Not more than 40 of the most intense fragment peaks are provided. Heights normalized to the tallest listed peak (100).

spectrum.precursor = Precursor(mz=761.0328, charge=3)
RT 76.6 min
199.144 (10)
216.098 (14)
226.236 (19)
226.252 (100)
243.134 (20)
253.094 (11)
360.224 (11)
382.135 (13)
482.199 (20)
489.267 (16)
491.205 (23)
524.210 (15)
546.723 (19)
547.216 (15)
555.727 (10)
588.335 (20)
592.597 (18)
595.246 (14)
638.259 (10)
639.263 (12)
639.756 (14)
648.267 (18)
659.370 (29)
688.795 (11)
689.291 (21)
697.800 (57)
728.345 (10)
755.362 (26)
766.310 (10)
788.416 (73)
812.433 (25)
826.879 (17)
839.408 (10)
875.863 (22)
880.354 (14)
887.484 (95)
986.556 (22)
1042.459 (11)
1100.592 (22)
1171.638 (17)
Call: DHEAAANGNTEANVVEAVENVK (probable, 90%)
Modified residues: none; Chemical formula: C93H149N29O38; Theoretical neutral mass: 2280.0618 Da; Precursor error: +6.5 ppm; Intensity explained: 69%; Cleavages seen: 16 of 21
Interpreted peaks:
199.144,internal-VV
216.098,internal-NT
253.094,b(2)
360.224,y(3)
382.135,b(3)
482.199,b(10)-H2O^2+
489.267,y(4)
491.205,b(10)^2+
524.210,b(5)
546.723,b(11)-H2O^2+
547.216,b(11)-NH3^2+
555.727,b(11)^2+
588.335,y(5)
595.246,b(6)
639.263,b(13)-H2O^2+
639.756,b(13)-NH3^2+
648.267,b(13)^2+
659.370,y(6)
688.795,b(14)-H2O^2+
689.291,b(14)-NH3^2+
697.800,b(14)^2+
766.310,b(8)
788.416,y(7)
880.354,b(9)
887.484,y(8)
986.556,y(9)
1100.592,y(10)
1171.638,y(11)

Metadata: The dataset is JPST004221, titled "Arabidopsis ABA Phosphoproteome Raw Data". This sample is of Arabidopsis thaliana origin. The sample: strain: Col-0; genotype: wild type; material: root; treatment: abscisic acid (ABA); dose: 50 µM; time: 0 min; extract: phosphopeptide enrichment (HAMMOC). The digestion used trypsin. Acquisition: HCD on Q Exactive.